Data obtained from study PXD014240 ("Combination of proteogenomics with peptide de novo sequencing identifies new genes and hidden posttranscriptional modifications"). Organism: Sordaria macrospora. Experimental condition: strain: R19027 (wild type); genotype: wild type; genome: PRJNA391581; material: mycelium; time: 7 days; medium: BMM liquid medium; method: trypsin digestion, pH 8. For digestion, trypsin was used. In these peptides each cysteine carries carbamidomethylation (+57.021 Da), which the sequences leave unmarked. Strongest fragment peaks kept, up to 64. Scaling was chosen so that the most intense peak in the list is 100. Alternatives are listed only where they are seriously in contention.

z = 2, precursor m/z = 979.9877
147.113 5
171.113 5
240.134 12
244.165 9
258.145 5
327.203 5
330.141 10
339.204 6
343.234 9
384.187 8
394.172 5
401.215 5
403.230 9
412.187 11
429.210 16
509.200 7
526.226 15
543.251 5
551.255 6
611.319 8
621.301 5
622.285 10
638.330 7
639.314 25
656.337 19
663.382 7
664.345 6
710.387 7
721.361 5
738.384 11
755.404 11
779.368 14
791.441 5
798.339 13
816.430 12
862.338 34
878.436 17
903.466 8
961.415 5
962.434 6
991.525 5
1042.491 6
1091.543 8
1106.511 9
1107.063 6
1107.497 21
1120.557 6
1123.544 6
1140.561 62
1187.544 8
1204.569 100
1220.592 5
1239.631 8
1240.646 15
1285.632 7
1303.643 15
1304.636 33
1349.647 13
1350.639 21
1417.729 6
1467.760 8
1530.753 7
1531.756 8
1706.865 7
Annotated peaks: 147.113 -> y1, 327.203 -> int VNI, 330.141 -> b4, 343.234 -> y3, 401.215 -> a5, 412.187 -> b5-NH3, 429.210 -> b5, 526.226 -> b6-NH3, 543.251 -> b6, 638.330 -> b7-H2O, 639.314 -> b7-NH3, 656.337 -> b7, 738.384 -> b8-NH3, 755.404 -> b8, 816.430 -> y7, 903.466 -> y8, 1187.544 -> y11-NH3, 1204.569 -> y11, 1239.631 -> y12-CH4SO, 1285.632 -> y12-H2O, 1303.643 -> y12, 1530.753 -> y14, 1531.756 -> y14 isotope
Peptide: SAGNVNIVPGM[Oxidation]SPNFDPVK
Conf.: 99%
PTMs: oxidation on M11
Molecular formula: C85H135N23O28S
Theoretical neutral mass: 1957.9568 Da
Explained intensity: 42%
Bond coverage: 9 of 18
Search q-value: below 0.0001
Taxon: Sordaria macrospora
Measured neutral mass: 1957.961 Da